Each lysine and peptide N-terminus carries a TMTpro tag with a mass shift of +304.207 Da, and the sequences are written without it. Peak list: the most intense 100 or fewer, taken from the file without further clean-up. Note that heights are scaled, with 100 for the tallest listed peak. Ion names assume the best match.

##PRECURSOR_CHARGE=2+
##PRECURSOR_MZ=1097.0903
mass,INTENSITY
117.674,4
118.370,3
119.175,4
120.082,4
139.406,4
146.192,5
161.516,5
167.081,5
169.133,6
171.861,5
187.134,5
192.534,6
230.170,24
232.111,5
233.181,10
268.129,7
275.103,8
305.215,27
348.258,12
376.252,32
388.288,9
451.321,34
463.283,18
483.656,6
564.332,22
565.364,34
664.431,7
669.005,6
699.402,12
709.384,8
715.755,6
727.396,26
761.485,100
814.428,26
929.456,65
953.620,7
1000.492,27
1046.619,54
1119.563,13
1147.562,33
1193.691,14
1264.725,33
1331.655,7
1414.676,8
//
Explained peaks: y4 = 761.49 | b6 = 929.46 | y7 = 1046.62 | y1 = 451.32 | y2 = 565.36 | y9 = 1264.73 | b8 = 1147.56 | b1 = 376.25 | intact tag = 305.22 | b7 = 1000.49 | b4 = 727.40 | b5 = 814.43 | b3 = 564.33 | b2 = 463.28 | y8 = 1193.69 | a8 = 1119.56 | a1 = 348.26 | a4 = 699.40 | b11-H2O = 1414.68 | b4-H2O = 709.38 | y3 = 664.43 | b10 = 1331.66 | imm F = 120.08
ID: ASTYSN(deam)AFPSTPVNK
Estimated probability: 99%
Competing matches: -
Mods: deamidation on N6 | Chemical formula: C86[13C]14H155N19[15N]4O31 | Theoretical neutral mass: 2192.1610 Da | Precursor error: +2.3 ppm | Share of listed intensity explained: 82% | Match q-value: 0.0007 | From protein: Sucrase-isomaltase, intestinal (Mgam, A0A571BF69) | Taxon: Mus musculus | Neutral mass: 2192.166 Da | Residues whose order the peaks leave open: P9-S10

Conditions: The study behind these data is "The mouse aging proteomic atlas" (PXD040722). The sample was obtained from Mus musculus. Conditions of this sample: strain: C57BL/6J; genotype: wild type; mixed in run: ages 6, 15, 24 and 30 months. Digest: trypsin. The spectra were recorded on Orbitrap Fusion Lumos.